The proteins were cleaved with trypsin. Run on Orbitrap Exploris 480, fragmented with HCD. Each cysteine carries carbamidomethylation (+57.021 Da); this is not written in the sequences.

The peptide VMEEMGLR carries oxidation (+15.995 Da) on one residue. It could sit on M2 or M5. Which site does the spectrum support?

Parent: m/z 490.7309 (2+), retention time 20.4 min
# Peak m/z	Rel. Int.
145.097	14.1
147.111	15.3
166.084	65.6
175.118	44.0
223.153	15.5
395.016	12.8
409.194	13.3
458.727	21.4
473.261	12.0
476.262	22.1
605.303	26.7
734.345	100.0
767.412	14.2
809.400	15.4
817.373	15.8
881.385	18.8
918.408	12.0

The modified residue is M2: VM(ox)EEMGLR. A modification at M2 accounts for y4 at 476.262, y5 at 605.303 and y6 at 734.345, whereas one at M5 does not.

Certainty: almost certain
Assigned peaks:
  175.12 y1
  458.73 parent-CH4SO++
  476.26 y4
  605.30 y5
  734.35 y6
  881.39 y7